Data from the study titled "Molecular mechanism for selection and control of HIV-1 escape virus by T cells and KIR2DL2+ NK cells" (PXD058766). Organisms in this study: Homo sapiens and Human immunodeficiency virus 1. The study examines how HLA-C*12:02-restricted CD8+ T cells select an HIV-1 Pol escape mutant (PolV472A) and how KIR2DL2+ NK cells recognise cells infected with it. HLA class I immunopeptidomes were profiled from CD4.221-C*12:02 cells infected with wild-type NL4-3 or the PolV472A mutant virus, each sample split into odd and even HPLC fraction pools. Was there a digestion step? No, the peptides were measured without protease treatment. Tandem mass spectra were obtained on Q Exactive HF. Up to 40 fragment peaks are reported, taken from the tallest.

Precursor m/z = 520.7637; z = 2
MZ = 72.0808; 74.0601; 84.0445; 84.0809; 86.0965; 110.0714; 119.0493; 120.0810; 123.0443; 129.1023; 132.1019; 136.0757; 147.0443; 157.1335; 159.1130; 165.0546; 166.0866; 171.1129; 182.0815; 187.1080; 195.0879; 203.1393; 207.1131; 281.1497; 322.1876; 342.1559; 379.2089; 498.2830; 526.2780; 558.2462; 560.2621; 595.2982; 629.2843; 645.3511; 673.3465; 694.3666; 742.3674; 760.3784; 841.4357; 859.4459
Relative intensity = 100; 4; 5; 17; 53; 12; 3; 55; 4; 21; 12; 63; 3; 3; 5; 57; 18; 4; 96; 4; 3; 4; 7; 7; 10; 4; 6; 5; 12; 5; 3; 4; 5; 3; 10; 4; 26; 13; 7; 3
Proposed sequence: IAHGFFSVY [high, 99%]
Monoisotopic mass: 1039.5127 Da
Precursor mass error: +0.1 ppm
Share of listed intensity explained: 74%
Backbone bonds with an ion: 6 of 8
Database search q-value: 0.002
Order not fixed by the main ion series: I1-H3
Identified fragments: {"182.08": "y1", "281.15": "y2", "322.19": "b3", "379.21": "b4", "526.28": "b5", "673.35": "b6", "760.38": "b7", "859.45": "b8", "742.37": "b7-H2O", "841.44": "b8-H2O", "157.13": "a2", "498.28": "a5", "645.35": "a6", "159.11": "int SV-CO", "187.11": "int SV", "195.09": "int HG", "342.16": "int HGF", "72.08": "imm(V)", "86.10": "imm(L/I)", "110.07": "imm(H)", "120.08": "imm(F)", "136.08": "imm(Y)"}